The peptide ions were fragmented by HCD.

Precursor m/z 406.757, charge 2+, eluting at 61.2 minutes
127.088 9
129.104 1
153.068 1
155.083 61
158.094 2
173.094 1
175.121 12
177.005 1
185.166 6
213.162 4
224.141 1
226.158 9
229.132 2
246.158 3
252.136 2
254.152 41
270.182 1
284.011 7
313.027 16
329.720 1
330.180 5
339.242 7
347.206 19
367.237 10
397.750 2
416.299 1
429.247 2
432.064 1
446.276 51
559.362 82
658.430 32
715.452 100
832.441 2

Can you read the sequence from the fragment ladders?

The precursor appears at m/z 406.757 with charge 2+; its neutral mass is 811.499 Da.

The y ladder begins at 19.018 (water plus a proton) and is read from the C-terminus:
y1 175.121: +156.103 = R
y2 246.158: +71.037 = A
y3 347.206: +101.048 = T
y4 446.276: +99.070 = V
y5 559.362: +113.086 = L/I
y6 658.430: +99.068 = V
y7 715.452: +57.022 = G
Difference between MH+ and the last y ion: 97.05 = P

Series: b; read from: N-terminus; start: a proton (1.007):
b2 155.083: +154.076 = a gap consistent with G + P
b3 254.152: +99.069 = V
b4 367.237: +113.085 = L/I

The spectrum is assigned to PGVLVTAR, calculated mass 811.492 Da. Telling L from I takes more than these masses.

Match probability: 0.99
What each peak is: y1 at 175.121 | y2 at 246.158 | y3 at 347.206 | y4 at 446.276 | y5 at 559.362 | y6 at 658.430 | y6^2 at 329.720 | y7 at 715.452 | b2 at 155.083 | b3 at 254.152 | b4 at 367.237 | y1-NH3 at 158.094 | y2-NH3 at 229.132 | y3-NH3 at 330.180 | y4-NH3 at 429.247 | a2 at 127.088 | a3 at 226.158 | a4 at 339.242 | parent-H2O^2 at 397.750 | int(TA) at 173.094 | int(VL-CO) at 185.166 | int(VL) at 213.162 | int(GVL) at 270.182